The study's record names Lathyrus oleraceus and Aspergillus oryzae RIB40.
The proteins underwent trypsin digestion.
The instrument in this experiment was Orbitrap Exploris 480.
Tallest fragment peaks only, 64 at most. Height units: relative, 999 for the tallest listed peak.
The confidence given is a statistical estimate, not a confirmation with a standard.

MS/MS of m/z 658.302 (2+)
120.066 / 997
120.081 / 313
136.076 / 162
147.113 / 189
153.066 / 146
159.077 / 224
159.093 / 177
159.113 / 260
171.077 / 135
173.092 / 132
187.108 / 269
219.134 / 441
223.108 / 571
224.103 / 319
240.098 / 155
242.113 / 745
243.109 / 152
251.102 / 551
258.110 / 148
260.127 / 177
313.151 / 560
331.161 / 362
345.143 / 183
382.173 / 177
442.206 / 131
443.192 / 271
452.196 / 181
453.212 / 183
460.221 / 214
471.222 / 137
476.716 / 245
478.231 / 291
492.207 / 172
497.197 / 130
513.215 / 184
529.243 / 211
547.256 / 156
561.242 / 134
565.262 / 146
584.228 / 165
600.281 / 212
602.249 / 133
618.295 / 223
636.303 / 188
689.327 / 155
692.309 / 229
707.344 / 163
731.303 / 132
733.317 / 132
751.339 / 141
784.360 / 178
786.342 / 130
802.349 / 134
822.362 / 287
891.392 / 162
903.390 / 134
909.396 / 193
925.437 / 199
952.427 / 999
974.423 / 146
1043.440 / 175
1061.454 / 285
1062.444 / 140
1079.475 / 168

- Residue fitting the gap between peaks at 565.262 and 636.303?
  Here the gap is 71.041, a match for alanine (A) with its residue mass of 71.037.

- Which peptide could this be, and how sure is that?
  ASTAFSAADSTSVT [0.99]

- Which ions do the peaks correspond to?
  - 120.07: y1
- 242.11: b3-H2O
- 313.15: b4-H2O
- 219.13: y2
- 331.16: b4
- 120.08: immonium F
- 478.23: b5
- 822.36: b9
- 187.11: int(SV)
- 159.11: int(SV-CO)
- 159.08: b2
- 618.30: b7-H2O
- 460.22: b5-H2O
- 909.40: b10
- 636.30: b7
- 345.14: int(SAAD)
- 260.13: b3
- 1079.48: b12-H2O
- 707.34: b8
- 891.39: b10-H2O
- 547.26: b6-H2O
- 689.33: b8-H2O
- 258.11: int(AAD)
- 565.26: b6
- 173.09: int(TA)

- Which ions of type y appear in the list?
  y1 and y2.